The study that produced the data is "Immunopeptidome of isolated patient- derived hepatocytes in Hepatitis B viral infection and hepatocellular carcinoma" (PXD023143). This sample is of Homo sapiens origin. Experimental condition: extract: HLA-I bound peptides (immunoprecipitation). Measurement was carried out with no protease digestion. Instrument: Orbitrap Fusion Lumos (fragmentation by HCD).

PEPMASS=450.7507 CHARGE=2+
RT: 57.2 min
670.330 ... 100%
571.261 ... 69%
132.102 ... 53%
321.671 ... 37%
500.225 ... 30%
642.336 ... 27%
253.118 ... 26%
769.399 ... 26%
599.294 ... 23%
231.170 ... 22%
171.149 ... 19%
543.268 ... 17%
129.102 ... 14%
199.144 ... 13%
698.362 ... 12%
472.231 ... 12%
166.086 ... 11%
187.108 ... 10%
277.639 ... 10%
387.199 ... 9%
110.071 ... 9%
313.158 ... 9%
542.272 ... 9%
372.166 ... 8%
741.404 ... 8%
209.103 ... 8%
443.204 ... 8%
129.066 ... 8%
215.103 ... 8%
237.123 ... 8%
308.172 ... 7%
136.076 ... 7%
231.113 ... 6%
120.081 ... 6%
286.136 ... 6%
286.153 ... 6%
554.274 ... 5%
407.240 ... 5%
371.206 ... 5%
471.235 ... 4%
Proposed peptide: AGAYHAVVL, probability 0.95
Elemental formula: C42H65N11O11
Bond coverage: 5 of 8
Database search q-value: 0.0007
Protein: Dual specificity protein phosphatase 1 (DUSP1, P28562)
Residues: 77-85
Protein's organism: Homo sapiens
Neutral mass: 899.487 Da
Residues the ladder does not order: A1-G2, A3-H5
Annotation:
y1: 132.102
y2: 231.170
b2: 129.066
b5: 500.225
b6: 571.261
b6++: 286.136
b7: 670.330
b8: 769.399
a5: 472.231
a6: 543.268
a7: 642.336
a8: 741.404
internal VV-CO: 171.149
internal VV: 199.144
internal HA: 209.103
internal HAV: 308.172
internal AYH: 372.166
internal HAVV: 407.240
internal AYHA: 443.204
internal YHAV: 471.235
immonium H: 110.071
immonium Y: 136.076